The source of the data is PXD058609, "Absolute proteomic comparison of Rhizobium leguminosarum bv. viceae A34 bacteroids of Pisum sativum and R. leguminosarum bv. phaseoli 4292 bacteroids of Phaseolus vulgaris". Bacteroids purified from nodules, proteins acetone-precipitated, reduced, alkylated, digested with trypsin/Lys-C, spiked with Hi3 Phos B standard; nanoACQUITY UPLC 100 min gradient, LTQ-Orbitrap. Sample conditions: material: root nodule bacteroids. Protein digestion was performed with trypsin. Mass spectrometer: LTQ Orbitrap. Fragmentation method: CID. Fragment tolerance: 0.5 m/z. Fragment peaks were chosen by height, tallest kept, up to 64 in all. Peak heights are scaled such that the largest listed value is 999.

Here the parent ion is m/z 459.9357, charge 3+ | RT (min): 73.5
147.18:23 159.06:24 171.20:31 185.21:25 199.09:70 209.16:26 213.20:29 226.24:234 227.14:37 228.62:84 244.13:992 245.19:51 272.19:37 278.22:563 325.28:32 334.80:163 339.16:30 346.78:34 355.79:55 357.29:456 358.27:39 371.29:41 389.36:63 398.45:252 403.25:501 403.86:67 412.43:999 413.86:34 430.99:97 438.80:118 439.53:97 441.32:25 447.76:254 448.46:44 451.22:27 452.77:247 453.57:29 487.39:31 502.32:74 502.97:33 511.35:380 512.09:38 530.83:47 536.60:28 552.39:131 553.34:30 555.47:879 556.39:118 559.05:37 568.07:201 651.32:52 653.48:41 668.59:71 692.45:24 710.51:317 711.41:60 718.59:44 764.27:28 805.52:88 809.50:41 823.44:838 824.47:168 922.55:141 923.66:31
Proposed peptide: WHIDTGLVVIPK
Est. probability: 70%
Next best: WHLDTGLVVIPK - 30%
The sequence fits with Ile and with Leu.
Precursor neutral mass: 1376.785 Da
Fragment ions, taking the likeliest candidate: y(1) = 147.18, y(2) = 244.13, y(3) = 357.29, y(4)++ = 228.62, y(5) = 555.47, y(5)++ = 278.22, y(6) = 668.59, y(6)++ = 334.80, y(8)++ = 413.86, b(4) = 552.39, b(5) = 653.48, b(6) = 710.51, b(6)++ = 355.79, b(7) = 823.44, b(7)++ = 412.43, b(8) = 922.55, b(9)++ = 511.35, b(10)++ = 568.07, y(2)-H2O = 226.24, b(7)-H2O = 805.52, b(7)-H2O++ = 403.25, b(8)-H2O++ = 452.77, y(3) 13C = 358.27, b(4) 13C = 553.34, y(5) 13C = 556.39, b(6) 13C = 711.41, b(7) 13C = 824.47